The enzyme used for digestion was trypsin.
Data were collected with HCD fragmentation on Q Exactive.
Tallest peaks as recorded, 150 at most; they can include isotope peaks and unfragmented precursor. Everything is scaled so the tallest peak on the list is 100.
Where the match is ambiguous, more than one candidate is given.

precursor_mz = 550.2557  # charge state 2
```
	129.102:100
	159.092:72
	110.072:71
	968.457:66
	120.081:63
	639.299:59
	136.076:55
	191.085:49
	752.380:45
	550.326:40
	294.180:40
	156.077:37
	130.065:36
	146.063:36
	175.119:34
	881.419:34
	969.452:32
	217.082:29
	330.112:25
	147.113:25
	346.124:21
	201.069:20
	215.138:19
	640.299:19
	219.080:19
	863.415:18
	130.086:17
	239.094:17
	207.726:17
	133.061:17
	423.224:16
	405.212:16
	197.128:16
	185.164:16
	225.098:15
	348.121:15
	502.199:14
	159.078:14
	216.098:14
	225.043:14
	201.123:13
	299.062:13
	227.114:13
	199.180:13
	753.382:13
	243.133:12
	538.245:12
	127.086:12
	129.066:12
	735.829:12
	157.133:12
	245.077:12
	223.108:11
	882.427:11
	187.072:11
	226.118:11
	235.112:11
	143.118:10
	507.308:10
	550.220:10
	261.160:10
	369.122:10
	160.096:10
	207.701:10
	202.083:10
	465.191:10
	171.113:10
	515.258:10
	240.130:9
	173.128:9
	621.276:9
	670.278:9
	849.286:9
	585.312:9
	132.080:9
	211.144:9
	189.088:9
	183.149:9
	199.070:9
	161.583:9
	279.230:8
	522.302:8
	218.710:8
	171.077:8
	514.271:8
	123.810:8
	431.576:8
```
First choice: MSEITDEFK (confidence 99%)
Calculated monoisotopic mass: 1098.4903 Da
Share of listed intensity explained: 42%
Bonds covered: 8 of 8
Stretches of unproven order: none
Interpreted peaks: 120.08 (Imm-F), 129.10 (y1-H2O), 130.09 (y1-NH3), 147.11 (y1), 191.09 (a2), 201.07 (b2-H2O), 219.08 (b2), 294.18 (y2), 330.11 (b3-H2O), 346.12 (TDE internal), 348.12 (b3), 405.21 (y3-H2O), 423.22 (y3), 538.25 (y4), 621.28 (y5-H2O), 639.30 (y5), 640.30 (y5 isotope), 752.38 (y6), 753.38 (y6 isotope), 863.42 (y7-H2O), 881.42 (y7), 882.43 (y7 isotope), 968.46 (y8), 969.45 (y8 isotope)